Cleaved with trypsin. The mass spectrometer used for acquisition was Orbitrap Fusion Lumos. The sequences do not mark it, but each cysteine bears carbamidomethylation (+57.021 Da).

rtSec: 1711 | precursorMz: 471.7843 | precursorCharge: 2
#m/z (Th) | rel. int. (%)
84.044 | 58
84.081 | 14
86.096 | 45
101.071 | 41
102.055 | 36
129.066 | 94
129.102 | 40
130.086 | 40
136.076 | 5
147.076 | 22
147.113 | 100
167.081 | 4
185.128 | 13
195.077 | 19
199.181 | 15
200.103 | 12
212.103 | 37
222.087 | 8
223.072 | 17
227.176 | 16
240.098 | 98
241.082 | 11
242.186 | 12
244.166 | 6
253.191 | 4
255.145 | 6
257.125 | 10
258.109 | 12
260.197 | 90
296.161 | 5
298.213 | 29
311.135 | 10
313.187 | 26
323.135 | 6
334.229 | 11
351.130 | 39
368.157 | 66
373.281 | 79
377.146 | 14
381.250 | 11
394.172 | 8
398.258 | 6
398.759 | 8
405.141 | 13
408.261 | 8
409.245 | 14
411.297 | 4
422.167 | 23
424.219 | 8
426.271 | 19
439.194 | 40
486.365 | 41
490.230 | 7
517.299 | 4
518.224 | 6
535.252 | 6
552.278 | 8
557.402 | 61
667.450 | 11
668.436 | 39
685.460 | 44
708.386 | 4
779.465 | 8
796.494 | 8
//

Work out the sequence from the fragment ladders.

Precursor record: m/z 471.7843 | charge 2+ | neutral mass 941.554 Da.

y series | from C-terminus | start H2O + H+ (19.018):
y1 147.113: +128.095 = K
y2 260.197: +113.084 = L/I
y3 373.281: +113.084 = L/I
y4 486.365: +113.084 = L/I
y5 557.402: +71.037 = A
y6 685.460: +128.058 = Q
Delta mass, final y ion to intact peptide (MH+): 257.10 = a gap consistent with A + W, or C(+57.02) + P, or E + Q

Putting the steps together: {257.10}QALLLK. This is not a full sequence. Any L could be I.

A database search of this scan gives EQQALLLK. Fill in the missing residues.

257.10 Da is EQ, whose residues add up to 257.101.
Peptide mass: 941.555 Da (calculated).

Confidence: almost certain, 99%
Identified fragments: 84.044 -> Imm-E-H2O, 84.081 -> Imm-K-NH3, 86.096 -> Imm-L/I, 101.071 -> Imm-Q, 102.055 -> a1, 129.102 -> y1-H2O, 130.086 -> y1-NH3, 147.113 -> y1, 185.128 -> internal-AL, 199.181 -> internal-LL-CO, 200.103 -> internal-QA, 227.176 -> internal-LL, 240.098 -> b2-H2O, 241.082 -> b2-NH3, 242.186 -> y2-H2O, 257.125 -> internal-QQ, 258.109 -> b2, 260.197 -> y2, 298.213 -> internal-ALL, 313.187 -> internal-QAL, 368.157 -> b3-H2O, 373.281 -> y3, 411.297 -> internal-ALLL, 426.271 -> internal-QALL, 439.194 -> b4-H2O, 486.365 -> y4, 552.278 -> b5-H2O, 557.402 -> y5, 668.436 -> y6-NH3, 685.460 -> y6, 796.494 -> y7-NH3